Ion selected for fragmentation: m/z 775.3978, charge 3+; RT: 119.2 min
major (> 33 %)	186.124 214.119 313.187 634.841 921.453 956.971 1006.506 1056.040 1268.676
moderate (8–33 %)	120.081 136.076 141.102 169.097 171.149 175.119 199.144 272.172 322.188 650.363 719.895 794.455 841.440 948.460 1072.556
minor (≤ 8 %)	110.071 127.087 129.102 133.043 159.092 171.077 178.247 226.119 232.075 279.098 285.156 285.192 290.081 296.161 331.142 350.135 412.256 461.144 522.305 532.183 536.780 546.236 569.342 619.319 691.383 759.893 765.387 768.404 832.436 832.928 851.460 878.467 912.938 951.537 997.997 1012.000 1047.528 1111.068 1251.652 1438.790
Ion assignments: y1 (175.119) | y2 (322.188) | y4 (522.305) | y5 (650.363) | y6 (765.387) | y7 (878.467) | y8 (1072.556) | y8++ (536.780) | y10 (1268.676) | y10++ (634.841) | y11++ (691.383) | y12 (1438.790) | y12++ (719.895) | y14++ (841.440) | y15++ (921.453) | y16++ (956.971) | y17++ (1006.506) | y18++ (1056.040) | b2 (214.119) | b3 (313.187) | b4 (412.256) | y10-NH3 (1251.652) | y13-NH3++ (768.404) | y14-H2O++ (832.436) | y14-NH3++ (832.928) | y15-NH3++ (912.938) | y16-NH3++ (948.460) | y17-NH3++ (997.997) | y18-NH3++ (1047.528) | b3-NH3 (296.161) | a2 (186.124) | a3 (285.192) | internal-VV-CO (171.149) | internal-VV (199.144) | internal-AC[+57.0215] (232.075) | internal-NGL (285.156) | internal-C[+57.0215]E (290.081) | internal-VAC[+57.0215] (331.142) | internal-C[+57.0215]ENG (461.144) | internal-PVH[+57.0215]LD (619.319) | imm. H (110.071) | imm. F (120.081) | imm. C(cam) (133.043)
Suggested sequence: NVVVAC[+57.0215]ENGLPVH[+57.0215]LDQSIFR
Match probability: 90%
Elemental formula: C101H162N30O31S | Calculated monoisotopic mass: 2323.1743 Da | Mass error: -1.2 ppm | Bond coverage: 15 of 19 | Protein: Angiogenin (ANG, P03950) | Residues: 126-145 | Protein's organism: Homo sapiens | Observed mass: 2323.172 Da | Stretches of unproven order: N1-V2, E7-N8, P11-V12, S17-I18

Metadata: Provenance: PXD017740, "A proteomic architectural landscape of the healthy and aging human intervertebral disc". The sample was sourced from Homo sapiens. Spatial proteomics of human lumbar intervertebral discs from a young and an aged cadaver, sampling 11 locations (outer and inner annulus fibrosus, nucleus pulposus and transition zone) across three disc levels to build a reference proteome and describe age-related changes. Enzymatic digestion was performed using trypsin. Fragment spectra were generated by HCD and measured on Orbitrap Fusion Lumos.